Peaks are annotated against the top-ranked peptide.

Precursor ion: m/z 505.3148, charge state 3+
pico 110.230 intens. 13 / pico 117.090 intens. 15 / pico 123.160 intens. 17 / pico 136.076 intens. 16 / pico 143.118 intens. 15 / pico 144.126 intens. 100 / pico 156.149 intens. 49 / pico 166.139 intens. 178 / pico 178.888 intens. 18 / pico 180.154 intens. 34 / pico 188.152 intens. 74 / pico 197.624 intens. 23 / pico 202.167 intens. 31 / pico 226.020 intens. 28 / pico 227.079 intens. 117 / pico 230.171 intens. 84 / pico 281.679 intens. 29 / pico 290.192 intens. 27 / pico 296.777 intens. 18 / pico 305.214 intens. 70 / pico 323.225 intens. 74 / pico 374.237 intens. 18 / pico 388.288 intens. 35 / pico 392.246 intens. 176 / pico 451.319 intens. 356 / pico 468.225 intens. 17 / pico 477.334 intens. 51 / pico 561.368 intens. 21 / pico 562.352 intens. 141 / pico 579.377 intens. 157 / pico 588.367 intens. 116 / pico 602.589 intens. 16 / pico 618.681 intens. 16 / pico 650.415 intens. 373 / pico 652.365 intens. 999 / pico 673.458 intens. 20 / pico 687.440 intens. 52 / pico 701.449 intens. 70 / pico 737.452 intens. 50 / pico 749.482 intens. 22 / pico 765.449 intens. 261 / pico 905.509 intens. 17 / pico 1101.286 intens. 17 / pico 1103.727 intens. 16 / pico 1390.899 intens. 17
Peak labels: [(451.319, "y1 +K[+304.2071]"), (579.377, "y2 +Q"), (290.192, "y2++"), (650.415, "y3 +A"), (749.482, "y4 +V"), (392.246, "b1 +[+304.2071]-S"), (652.365, "b3 +IM[+15.9949]"), (765.449, "b4 +L"), (561.368, "y2-H2O"), (562.352, "y2-NH3"), (281.679, "y2-NH3++"), (588.367, "b3-CH4SO"), (701.449, "b4-CH4SO"), (477.334, "a2"), (737.452, "a4"), (305.214, "intact tag")]
Candidates:
1. [+304.2071]-SIM[+15.9949]LVAQK[+304.2071], 0.99
Modified residues: a TMTpro tag on the N-terminus, oxidation on M3 and a TMTpro tag on K8
Elemental formula: C55[13C]14H122N12[15N]4O18S
Theoretical neutral mass: 1512.9195 Da
Share of listed intensity explained: 72%
Bonds covered: 6 of 7
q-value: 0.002
Precursor neutral mass: 1512.923 Da
Order not fixed by the main ion series: I2-M3

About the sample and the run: The proteins were cleaved with trypsin. MS instrument: Orbitrap Exploris 480. Where isotope peaks gave a fragment's charge, it was converted to its singly charged m/z.